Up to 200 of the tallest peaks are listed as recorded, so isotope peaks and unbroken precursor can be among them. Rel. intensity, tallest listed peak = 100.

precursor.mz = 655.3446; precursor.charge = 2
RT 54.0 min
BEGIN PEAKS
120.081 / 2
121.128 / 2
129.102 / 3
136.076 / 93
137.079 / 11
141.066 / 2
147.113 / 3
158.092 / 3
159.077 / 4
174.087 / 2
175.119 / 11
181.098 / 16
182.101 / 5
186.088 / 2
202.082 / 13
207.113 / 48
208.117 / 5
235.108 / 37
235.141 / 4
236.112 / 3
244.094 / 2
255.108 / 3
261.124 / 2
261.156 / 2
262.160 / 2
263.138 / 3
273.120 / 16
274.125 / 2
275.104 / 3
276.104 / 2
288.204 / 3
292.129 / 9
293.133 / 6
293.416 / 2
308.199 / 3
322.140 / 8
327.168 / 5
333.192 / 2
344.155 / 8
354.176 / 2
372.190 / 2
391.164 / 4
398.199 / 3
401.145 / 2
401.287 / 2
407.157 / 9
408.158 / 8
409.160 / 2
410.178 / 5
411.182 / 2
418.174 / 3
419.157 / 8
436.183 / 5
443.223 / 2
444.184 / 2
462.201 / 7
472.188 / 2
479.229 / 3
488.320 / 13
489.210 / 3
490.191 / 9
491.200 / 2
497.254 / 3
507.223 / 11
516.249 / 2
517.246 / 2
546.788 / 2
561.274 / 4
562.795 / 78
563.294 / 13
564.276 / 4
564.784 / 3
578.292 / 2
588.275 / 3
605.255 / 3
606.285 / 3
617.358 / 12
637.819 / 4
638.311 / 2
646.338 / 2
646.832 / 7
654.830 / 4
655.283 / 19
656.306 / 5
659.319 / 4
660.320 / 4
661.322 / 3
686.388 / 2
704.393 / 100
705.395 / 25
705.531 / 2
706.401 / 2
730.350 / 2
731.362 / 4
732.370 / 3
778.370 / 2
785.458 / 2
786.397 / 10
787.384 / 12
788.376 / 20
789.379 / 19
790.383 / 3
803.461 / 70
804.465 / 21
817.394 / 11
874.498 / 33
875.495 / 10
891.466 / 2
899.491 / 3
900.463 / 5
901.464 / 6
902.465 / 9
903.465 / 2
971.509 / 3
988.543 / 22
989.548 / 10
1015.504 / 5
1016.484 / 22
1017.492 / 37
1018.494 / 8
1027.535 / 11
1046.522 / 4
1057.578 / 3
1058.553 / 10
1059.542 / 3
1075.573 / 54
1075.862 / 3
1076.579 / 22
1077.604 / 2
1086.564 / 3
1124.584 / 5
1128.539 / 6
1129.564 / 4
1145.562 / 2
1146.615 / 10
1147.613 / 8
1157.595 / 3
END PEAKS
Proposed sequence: YASNAVSESLIR - 99%
Formula: C56H92N16O20
Error: +5.5 ppm
Intensity explained: 60%
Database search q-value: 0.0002
Source protein: Aspartyl aminopeptidase (Dnpep, A6JW17)
Measured neutral mass: 1308.675 Da
Ions assigned:
mz,ion
175.119,y(1)
288.204,y(2)
401.287,y(3)
488.320,y(4)
617.358,y(5)
704.393,y(6)
803.461,y(7)
874.498,y(8)
988.543,y(9)
1075.573,y(10)
1146.615,y(11)
235.108,b(2)
322.140,b(3)
436.183,b(4)
507.223,b(5)
606.285,b(6)
158.092,y(1)-NH3
686.388,y(6)-H2O
785.458,y(7)-H2O
971.509,y(9)-NH3
1057.578,y(10)-H2O
1058.553,y(10)-NH3
418.174,b(4)-H2O
419.157,b(4)-NH3
489.210,b(5)-H2O
490.191,b(5)-NH3
588.275,b(6)-H2O
207.113,a(2)
479.229,a(5)
578.292,a(6)
646.338,precursor-H2O(2+)
646.832,precursor-NH3(2+)
141.066,int. AS-H2O
159.077,int. AS
174.087,int. SN-CO
186.088,int. NA
202.082,int. SN
255.108,int. ASN-H2O
273.120,int. ASN
344.155,int. ASNA
372.190,int. SNAV
136.076,imm. Y
137.079,imm. Y isotope
208.117,a(2) isotope
236.112,b(2) isotope
274.125,int. ASN isotope
705.395,y(6) isotope
706.401,y(6) 2nd isotope
804.465,y(7) isotope
875.495,y(8) isotope
989.548,y(9) isotope
1076.579,y(10) isotope
1147.613,y(11) isotope
Another precursor seems to contribute: YQDLGAYYSAR (2+), giving b(2) 292.129, b(3) 407.157, y(5) 659.319, y(6) 730.350, y(8) 900.463

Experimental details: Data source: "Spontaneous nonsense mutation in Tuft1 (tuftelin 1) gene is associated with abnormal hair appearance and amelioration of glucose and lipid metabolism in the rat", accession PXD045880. The sample is from Rattus norvegicus. Sample details: strain: BXH6 recombinant inbred; material: liver; genotype: wild type. Proteolysis: trypsin. Instrument: Orbitrap Exploris 480 (fragmentation by HCD).